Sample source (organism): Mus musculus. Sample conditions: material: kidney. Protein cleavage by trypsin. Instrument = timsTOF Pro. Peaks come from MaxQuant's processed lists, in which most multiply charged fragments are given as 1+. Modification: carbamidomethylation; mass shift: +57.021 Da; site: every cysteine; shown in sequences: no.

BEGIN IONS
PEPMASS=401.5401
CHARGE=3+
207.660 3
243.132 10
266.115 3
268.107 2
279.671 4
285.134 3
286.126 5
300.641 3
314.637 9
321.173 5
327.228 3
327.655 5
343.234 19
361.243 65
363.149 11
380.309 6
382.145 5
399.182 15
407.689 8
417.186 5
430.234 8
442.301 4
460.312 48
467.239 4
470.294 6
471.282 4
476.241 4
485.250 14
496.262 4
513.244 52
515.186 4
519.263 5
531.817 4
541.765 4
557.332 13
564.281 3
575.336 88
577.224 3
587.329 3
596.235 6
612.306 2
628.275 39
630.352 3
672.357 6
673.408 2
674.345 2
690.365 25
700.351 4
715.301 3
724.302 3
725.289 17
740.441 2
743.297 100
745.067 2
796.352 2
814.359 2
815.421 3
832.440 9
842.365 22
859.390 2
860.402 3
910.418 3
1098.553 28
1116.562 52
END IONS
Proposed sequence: FHDIDDVK[hydroxyisobutyryl]K
Conf.: 0.70
Competing matches: FHDIDDVKK[hydroxyisobutyryl], 0.20
Taxon: Mus musculus
Labelled peaks, taking the likeliest candidate: b2 = 285.13, b5++ = 314.64, y2-H2O = 343.23, y2 = 361.24, b6-H2O++ = 363.15, y3-H2O = 442.30, y3 = 460.31, a4 = 485.25, b4 = 513.24, y8-H2O++ = 519.26, y4-H2O = 557.33, y4 = 575.34, b5 = 628.28, y5-H2O = 672.36, y5 = 690.37, a6 = 715.30, b6-H2O = 725.29, b6 = 743.30, b7 = 842.37